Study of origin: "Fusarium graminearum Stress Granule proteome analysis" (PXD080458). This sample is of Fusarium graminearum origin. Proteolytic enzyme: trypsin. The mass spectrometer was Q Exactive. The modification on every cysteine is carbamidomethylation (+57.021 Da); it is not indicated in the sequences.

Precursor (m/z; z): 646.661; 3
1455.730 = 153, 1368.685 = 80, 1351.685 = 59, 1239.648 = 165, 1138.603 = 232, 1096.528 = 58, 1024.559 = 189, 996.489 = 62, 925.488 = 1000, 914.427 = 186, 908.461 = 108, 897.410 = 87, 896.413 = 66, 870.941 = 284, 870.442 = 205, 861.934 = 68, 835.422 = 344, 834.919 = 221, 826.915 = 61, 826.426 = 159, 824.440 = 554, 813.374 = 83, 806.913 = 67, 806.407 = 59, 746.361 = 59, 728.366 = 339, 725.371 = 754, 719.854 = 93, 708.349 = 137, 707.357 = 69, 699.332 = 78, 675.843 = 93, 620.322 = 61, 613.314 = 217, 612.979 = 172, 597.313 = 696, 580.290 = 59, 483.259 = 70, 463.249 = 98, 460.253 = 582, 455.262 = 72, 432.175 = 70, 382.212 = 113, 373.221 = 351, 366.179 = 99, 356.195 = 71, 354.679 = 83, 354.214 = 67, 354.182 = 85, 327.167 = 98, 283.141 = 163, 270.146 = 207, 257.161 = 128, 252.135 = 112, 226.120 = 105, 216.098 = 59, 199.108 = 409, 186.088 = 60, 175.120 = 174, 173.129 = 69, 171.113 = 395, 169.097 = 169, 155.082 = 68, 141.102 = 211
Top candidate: TPAGGVST[Formyl]TNVTVQHSPTR (weak); TPAGGVS[Formyl]TTNVTVQHSPTR (very weak)
The doubt is over which residue is modified.
Measured neutral mass: 1936.961 Da
Matched peaks, assuming the first: y1 = 175.12, y3 = 373.22, y4 = 460.25, y5 = 597.31, y6 = 725.37, y7 = 824.44, y8 = 925.49, y8^2 = 463.25, y9 = 1024.56, y10 = 1138.60, y11 = 1239.65, y11^2 = 620.32, y12 = 1368.69, y13 = 1455.73, y13^2 = 728.37, y15^2 = 806.41, y16^2 = 834.92, y17^2 = 870.44, y18^3 = 612.98, b2 = 199.11, b3 = 270.15, b4 = 327.17, b6 = 483.26, b8 = 699.33, b10 = 914.43, y3-NH3 = 356.20, y5-NH3 = 580.29, y6-H2O = 707.36, y6-NH3 = 708.35, y6-H2O^2 = 354.18, y6-NH3^2 = 354.68, y8-NH3 = 908.46, y12-H2O^2 = 675.84, y13-NH3^2 = 719.85, y17-NH3^2 = 861.93, b3-H2O = 252.14, b5-H2O = 366.18, b10-H2O = 896.41, b12-H2O = 1096.53, a2 = 171.11, a6 = 455.26, int. PA-CO = 141.10, int. PA = 169.10, int. AGG = 186.09, int. TN = 216.10, int. PAG = 226.12, int. PAGG = 283.14, int. PAGGV = 382.21, int. ST[Formyl]TN = 432.18, y18^3 isotope = 613.31, y15^2 isotope = 806.91, y16^2 isotope = 835.42, y17^2 isotope = 870.94